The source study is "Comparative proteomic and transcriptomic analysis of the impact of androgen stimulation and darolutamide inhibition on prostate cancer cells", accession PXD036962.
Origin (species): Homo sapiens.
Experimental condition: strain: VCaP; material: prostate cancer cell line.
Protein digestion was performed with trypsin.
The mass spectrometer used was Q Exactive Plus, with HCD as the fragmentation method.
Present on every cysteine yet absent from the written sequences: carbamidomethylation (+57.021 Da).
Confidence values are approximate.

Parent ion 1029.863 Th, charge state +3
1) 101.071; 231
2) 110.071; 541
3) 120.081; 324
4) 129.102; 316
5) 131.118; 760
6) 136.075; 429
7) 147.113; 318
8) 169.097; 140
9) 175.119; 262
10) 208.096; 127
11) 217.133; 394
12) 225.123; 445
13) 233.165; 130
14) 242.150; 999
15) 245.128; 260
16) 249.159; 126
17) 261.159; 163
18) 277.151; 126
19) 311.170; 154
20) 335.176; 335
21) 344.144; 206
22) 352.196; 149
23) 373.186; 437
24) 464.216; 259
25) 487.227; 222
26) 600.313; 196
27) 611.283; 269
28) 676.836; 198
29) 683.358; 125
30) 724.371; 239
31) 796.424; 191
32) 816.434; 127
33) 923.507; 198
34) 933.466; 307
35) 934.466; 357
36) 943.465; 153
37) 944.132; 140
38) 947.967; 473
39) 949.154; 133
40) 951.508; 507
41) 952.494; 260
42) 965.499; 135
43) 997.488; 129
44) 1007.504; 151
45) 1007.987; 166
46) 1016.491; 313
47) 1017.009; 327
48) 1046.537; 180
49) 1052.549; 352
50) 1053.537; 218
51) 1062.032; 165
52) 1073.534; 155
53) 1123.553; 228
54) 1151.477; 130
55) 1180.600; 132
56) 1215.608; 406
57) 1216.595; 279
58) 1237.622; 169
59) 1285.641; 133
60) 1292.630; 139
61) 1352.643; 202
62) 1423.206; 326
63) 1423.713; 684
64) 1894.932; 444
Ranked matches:
1. IQPFQN[+0.9840]LTLHPASSSLHYSLQLFEGMK, 50%
Matched peaks: 147.113 y1; 335.176 y3; 464.216 y4; 611.283 y5; 724.371 y6; 965.499 y8; 1052.549 y9; 1215.608 y10; 676.836 y11++; 1894.932 y17; 947.967 y17++; 1016.491 y18++; 1123.553 y20++; 1237.622 y22++; 1423.713 y25++; 242.150 b2; 1062.032 b19++; 129.102 y1-H2O; 1007.504 y18-H2O++; 1007.987 y18-NH3++; 1292.630 y23-H2O++; 225.123 b2-NH3; 169.097 internal PA; 217.133 internal PF-CO; 233.165 internal LF-CO; 245.128 internal PF; 261.159 internal LF; 352.196 internal TLH; 373.186 internal QPF; 101.071 imm. Q; 110.071 imm. H; 120.081 imm. F; 136.075 imm. Y